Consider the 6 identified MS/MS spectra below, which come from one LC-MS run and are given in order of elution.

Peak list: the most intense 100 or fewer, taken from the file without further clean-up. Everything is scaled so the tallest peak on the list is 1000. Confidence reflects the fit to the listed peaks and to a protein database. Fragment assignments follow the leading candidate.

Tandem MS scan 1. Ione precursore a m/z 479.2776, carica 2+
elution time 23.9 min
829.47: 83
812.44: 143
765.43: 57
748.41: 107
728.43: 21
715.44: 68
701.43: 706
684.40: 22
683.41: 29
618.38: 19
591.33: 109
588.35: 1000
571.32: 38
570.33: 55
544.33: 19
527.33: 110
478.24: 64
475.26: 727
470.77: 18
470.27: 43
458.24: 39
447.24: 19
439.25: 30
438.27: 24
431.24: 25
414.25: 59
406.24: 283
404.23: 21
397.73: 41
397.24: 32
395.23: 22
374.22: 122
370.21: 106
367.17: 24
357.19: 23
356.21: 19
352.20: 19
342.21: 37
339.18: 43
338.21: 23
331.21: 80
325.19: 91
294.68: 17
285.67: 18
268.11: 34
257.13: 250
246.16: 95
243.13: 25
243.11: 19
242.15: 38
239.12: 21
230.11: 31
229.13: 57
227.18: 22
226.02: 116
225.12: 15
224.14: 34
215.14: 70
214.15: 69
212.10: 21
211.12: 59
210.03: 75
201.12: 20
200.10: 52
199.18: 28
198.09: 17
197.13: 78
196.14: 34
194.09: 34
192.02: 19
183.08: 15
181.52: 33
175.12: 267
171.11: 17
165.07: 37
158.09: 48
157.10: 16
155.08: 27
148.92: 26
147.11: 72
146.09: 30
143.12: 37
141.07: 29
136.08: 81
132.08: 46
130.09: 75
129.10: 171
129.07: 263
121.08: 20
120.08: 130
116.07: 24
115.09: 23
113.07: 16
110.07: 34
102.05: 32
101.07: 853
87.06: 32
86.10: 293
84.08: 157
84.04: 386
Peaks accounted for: 175.12 y1 +R; 246.16 y2 +A; 374.22 y3 +Q; 475.26 y4 +T; 588.35 y5 +L; 294.68 y5^2; 701.43 y6 +L; 129.07 b2 +GA; 257.13 b3 +Q; 370.21 b4 +L; 158.09 y1-17; 356.21 y3-18; 357.19 y3-17; 458.24 y4-17; 570.33 y5-18; 571.32 y5-17; 285.67 y5-18^2; 683.41 y6-18; 684.40 y6-17; 342.21 y6-18^2; 406.24 y7-18^2; 239.12 b3-18; 352.20 b4-18; 765.43 b8-18; 101.07 a2; 229.13 a3; 470.27 p-18^2; 197.13 LT-18 internal; 199.18 LL-28 internal; 200.10 AQ internal; 212.10 TQ-18 internal; 214.15 QL-28 internal; 215.14 LT internal; 227.18 LL internal; 230.11 TQ internal; 242.15 QL internal; 84.04 imm. Q-17; 86.10 imm. L/I; 470.77 p-18^2 M+1
Potential peptides:
- GAQLLTQAR, probability 99%
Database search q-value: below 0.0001
Order not shown by the fragments: G1-A2

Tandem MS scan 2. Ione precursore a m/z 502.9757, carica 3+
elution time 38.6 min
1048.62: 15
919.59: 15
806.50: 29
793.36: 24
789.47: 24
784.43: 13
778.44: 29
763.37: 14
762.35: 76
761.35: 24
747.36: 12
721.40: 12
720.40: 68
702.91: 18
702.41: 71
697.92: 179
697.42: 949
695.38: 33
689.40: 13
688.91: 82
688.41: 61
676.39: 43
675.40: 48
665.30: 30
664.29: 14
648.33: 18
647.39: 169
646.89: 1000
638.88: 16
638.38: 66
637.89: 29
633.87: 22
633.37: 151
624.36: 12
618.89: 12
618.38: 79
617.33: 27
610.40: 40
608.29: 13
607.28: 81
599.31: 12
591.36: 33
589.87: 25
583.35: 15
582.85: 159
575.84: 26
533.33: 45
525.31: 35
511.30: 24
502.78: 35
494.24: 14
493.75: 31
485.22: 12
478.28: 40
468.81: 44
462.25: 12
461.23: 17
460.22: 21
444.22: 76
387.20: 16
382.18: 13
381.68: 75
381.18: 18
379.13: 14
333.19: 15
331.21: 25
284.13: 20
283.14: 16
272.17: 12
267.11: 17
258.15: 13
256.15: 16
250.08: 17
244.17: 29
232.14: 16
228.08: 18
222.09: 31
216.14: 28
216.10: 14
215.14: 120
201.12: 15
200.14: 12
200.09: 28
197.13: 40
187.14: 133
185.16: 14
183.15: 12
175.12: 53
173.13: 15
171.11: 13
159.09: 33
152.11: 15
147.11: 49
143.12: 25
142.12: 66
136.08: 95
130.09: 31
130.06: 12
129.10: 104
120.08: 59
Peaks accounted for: 147.11 y1 +K; 244.17 y2 +P; 610.40 y5 +PIR; 468.81 y8^2 +LGR; 533.33 y9^2 +E; 589.87 y10^2 +I; 618.38 y11^2 +G; 646.89 y12^2 +G; 697.42 y13^2 +T; 215.14 b2 +IT; 129.10 y1-18; 130.09 y1-17; 806.50 y7-17; 919.59 y8-17; 1048.62 y9-17; 637.89 y12-18^2; 638.38 y12-17^2; 688.41 y13-18^2; 688.91 y13-17^2; 197.13 b2-18; 187.14 a2; 143.12 GI-28 internal; 171.11 GI internal; 216.10 TGG internal; 618.89 y11^2 M+1; 638.88 y12-17^2 M+1; 647.39 y12^2 M+1; 689.40 y13-17^2 M+1; 697.92 y13^2 M+1
Potential peptides:
- ITGGIELGRPIRPK, probability 99%
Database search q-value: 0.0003
Order not shown by the fragments: L7-R9, P10-R12

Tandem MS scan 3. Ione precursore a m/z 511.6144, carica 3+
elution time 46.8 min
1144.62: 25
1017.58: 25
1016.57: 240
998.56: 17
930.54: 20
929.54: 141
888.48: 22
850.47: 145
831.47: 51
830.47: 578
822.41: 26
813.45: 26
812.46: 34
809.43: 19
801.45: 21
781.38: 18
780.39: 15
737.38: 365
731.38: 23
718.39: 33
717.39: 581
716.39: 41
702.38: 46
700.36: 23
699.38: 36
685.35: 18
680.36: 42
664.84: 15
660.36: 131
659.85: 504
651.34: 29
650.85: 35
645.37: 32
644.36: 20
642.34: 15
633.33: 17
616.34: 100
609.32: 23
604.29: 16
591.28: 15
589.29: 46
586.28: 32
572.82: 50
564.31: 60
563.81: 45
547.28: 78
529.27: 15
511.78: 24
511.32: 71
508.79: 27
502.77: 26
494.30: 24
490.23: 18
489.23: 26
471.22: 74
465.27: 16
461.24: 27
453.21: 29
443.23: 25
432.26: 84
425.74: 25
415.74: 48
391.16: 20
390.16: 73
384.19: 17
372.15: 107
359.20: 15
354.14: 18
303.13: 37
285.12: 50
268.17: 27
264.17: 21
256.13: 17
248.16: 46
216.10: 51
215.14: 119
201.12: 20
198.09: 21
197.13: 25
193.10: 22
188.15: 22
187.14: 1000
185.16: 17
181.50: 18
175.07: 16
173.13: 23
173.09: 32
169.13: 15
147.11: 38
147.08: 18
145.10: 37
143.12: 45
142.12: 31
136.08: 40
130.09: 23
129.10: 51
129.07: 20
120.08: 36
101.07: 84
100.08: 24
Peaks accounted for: 147.11 y1 +K; 432.26 y3 +RE; 547.28 y4 +D; 717.39 y6 +GL; 359.20 y6^2; 830.47 y7 +L; 415.74 y7^2; 929.54 y8 +V; 465.27 y8^2; 1016.57 y9 +S; 508.79 y9^2; 572.82 y10^2 +Q; 616.34 y11^2 +S; 659.85 y12^2 +S; 716.39 y13^2 +L; 215.14 b2 +TL; 604.29 b6; 129.10 y1-18; 130.09 y1-17; 529.27 y4-18; 699.38 y6-18; 700.36 y6-17; 812.46 y7-18; 813.45 y7-17; 998.56 y9-18; 563.81 y10-18^2; 564.31 y10-17^2; 650.85 y12-18^2; 197.13 b2-18; 586.28 b6-18; 685.35 b7-18; 187.14 a2; 147.08 SS-28 internal; 173.13 LS-28 internal; 175.07 SS internal; 198.09 SQ-18 internal; 201.12 LS internal; 216.10 SQ internal; 285.12 SSQ-18 internal; 303.13 SSQ internal; 390.16 SSQS internal; 101.07 imm. Q; 188.15 a2 M+1; 391.16 SSQS internal M+1; 718.39 y6 M+1; 831.47 y7 M+1; 930.54 y8 M+1; 1017.58 y9 M+1
Potential peptides:
- TLSSQSVLGLDREK, probability 99%
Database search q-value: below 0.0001
Order not shown by the fragments: G9-L10, R12-E13
Probably co-isolated: ATIGADFVTK (2+), giving 173.09 b2; 248.16 y2; 494.30 y4; 609.32 y5; 680.36 y6; 737.38 y7; 850.47 y8

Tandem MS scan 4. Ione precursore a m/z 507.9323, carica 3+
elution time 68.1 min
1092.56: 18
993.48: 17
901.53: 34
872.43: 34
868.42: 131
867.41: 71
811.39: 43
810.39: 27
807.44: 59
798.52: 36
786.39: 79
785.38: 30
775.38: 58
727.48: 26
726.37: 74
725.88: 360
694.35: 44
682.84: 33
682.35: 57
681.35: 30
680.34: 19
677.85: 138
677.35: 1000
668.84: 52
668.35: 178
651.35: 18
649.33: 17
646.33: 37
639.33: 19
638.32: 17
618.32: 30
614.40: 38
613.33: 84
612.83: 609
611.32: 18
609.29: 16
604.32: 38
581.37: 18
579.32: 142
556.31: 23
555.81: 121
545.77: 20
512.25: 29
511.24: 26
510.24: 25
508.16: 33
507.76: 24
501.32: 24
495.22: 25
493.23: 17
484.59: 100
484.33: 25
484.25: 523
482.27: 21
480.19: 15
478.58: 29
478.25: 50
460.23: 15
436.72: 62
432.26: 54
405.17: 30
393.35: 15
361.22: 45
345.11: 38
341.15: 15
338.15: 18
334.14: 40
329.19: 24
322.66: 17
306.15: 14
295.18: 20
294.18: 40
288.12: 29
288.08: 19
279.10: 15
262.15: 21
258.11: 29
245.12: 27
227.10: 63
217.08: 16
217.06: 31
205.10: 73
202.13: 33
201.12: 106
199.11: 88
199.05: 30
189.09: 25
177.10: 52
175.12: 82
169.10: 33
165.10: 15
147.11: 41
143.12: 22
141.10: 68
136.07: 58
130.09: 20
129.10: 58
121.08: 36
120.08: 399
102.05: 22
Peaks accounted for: 175.12 y1 +R; 262.15 y2 +S; 361.22 y3 +V; 432.26 y4 +A; 579.32 y5 +F; 694.35 y6 +D; 807.44 y7 +L; 482.27 y8^2 +R; 555.81 y9^2 +F; 612.83 y10^2 +N; 677.35 y11^2 +E; 725.88 y12^2 +P; 484.25 y12^3; 169.10 b2 +AP; 545.77 b9^2; 245.12 y2-17; 604.32 y10-17^2; 668.35 y11-18^2; 141.10 a2; 199.11 PE-28 internal; 227.10 PE internal; 334.14 DFA internal; 341.15 PEN internal; 102.05 imm. E; 120.08 imm. F; 121.08 imm. F M+1; 484.59 y12^3 M+1; 556.31 y9^2 M+1; 613.33 y10^2 M+1; 677.85 y11^2 M+1; 726.37 y12^2 M+1
Potential peptides:
- APENFRLDFAVSR, probability 99%
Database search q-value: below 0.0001
Order not shown by the fragments: none

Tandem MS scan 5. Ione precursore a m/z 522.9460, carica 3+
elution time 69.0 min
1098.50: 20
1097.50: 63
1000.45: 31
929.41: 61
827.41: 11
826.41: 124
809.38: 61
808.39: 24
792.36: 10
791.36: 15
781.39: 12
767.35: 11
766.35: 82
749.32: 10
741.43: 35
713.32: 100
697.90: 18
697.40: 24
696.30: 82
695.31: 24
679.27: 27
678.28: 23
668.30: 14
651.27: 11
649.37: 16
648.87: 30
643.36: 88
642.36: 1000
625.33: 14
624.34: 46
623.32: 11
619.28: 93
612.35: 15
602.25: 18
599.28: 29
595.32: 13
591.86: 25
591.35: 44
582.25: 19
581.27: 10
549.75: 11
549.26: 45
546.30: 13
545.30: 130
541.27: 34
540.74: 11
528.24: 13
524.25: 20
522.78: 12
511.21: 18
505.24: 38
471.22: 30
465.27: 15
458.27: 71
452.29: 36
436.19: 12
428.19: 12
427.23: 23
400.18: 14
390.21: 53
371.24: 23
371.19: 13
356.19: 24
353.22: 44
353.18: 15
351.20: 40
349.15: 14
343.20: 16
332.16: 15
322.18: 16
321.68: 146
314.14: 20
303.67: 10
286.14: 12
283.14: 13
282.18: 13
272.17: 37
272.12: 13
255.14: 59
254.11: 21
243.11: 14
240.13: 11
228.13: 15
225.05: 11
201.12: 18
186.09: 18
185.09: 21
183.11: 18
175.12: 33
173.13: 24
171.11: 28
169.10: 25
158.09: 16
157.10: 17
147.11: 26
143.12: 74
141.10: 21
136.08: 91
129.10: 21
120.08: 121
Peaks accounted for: 175.12 y1 +R; 272.17 y2 +P; 371.24 y3 +V; 458.27 y4 +S; 545.30 y5 +S; 642.36 y6 +P; 321.68 y6^2; 741.43 y7 +V; 286.14 b3 +DGI; 400.18 b4 +N; 471.22 b5 +A; 528.24 b6 +G; 599.28 b7 +A; 713.32 b8 +N; 826.41 b9 +L; 158.09 y1-17; 255.14 y2-17; 624.34 y6-18; 625.33 y6-17; 511.21 b6-17; 581.27 b7-18; 582.25 b7-17; 695.31 b8-18; 696.30 b8-17; 808.39 b9-18; 809.38 b9-17; 143.12 GI-28 internal; 157.10 PS-28 internal; 171.11 GI internal; 185.09 PS internal; 186.09 NA internal; 228.13 IN internal; 243.11 NAG internal; 254.11 PSS-18 internal; 272.12 PSS internal; 314.14 NAGA internal; 356.19 GINA internal; 322.18 y6^2 M+1; 546.30 y5 M+1; 643.36 y6 M+1; 827.41 b9 M+1
Potential peptides:
- DGINAGANLVPSSVPR, probability 99%
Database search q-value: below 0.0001
Order not shown by the fragments: D1-I3

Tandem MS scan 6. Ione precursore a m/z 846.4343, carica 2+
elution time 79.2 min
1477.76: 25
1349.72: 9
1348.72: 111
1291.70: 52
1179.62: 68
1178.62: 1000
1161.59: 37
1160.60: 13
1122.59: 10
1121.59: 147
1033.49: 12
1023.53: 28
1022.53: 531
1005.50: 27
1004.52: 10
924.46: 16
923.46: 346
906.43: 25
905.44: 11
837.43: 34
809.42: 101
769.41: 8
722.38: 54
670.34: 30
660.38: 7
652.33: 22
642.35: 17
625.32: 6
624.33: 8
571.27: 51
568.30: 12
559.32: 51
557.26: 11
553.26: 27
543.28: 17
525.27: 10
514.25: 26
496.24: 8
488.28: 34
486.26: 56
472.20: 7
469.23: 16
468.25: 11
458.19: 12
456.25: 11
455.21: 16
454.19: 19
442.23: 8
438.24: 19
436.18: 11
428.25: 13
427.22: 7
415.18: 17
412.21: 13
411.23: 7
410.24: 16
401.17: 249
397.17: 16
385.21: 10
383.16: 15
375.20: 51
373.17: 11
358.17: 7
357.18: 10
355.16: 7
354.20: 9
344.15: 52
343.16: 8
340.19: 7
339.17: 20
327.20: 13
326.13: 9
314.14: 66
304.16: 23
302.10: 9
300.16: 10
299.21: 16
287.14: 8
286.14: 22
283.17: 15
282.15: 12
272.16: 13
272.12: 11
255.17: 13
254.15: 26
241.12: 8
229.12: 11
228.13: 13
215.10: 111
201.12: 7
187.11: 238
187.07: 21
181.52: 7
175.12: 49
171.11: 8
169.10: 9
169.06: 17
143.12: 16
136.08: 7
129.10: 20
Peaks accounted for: 175.12 y1 +R; 304.16 y2 +E; 375.20 y3 +A; 488.28 y4 +L; 559.32 y5 +A; 722.38 y6 +Y; 809.42 y7 +S; 923.46 y8 +N; 1022.53 y9 +V; 1121.59 y10 +V; 1178.62 y11 +G; 1291.70 y12 +I; 1348.72 y13 +G; 1477.76 y14 +E; 215.10 b2 +DV; 344.15 b3 +E; 401.17 b4 +G; 514.25 b5 +I; 571.27 b6 +G; 670.34 b7 +V; 769.41 b8 +V; 287.14 y2-17; 358.17 y3-17; 905.44 y8-18; 906.43 y8-17; 1004.52 y9-18; 1005.50 y9-17; 1160.60 y11-18; 1161.59 y11-17; 326.13 b3-18; 383.16 b4-18; 496.24 b5-18; 553.26 b6-18; 652.33 b7-18; 187.11 a2; 373.17 a4; 486.26 a5; 543.28 a6; 642.35 a7; 837.43 p-18^2; 143.12 GI-28 internal; 169.06 EG-18 internal; 171.11 GI internal; 187.07 EG internal; 201.12 VE-28 internal; 228.13 GIG internal; 229.12 VE internal; 282.15 EGI-18 internal; 286.14 VEG internal; 300.16 EGI internal; 327.20 GIGV internal; 357.18 EGIG internal; 385.21 ALAE internal; 436.18 NSYA internal; 136.08 imm. Y; 924.46 y8 M+1; 1023.53 y9 M+1; 1122.59 y10 M+1; 1179.62 y11 M+1; 1349.72 y13 M+1
Potential peptides:
- DVEGIGVVNSYALAER, probability 99%
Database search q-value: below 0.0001
Order not shown by the fragments: D1-V2

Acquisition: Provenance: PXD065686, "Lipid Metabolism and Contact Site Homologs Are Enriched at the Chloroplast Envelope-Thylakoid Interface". Organism: Lathyrus oleraceus. Sample details: material: chloroplast membrane fraction; extract: sucrose gradient membrane fraction, in-gel tryptic digest. Digestion: trypsin. Spectrometer: Orbitrap Eclipse.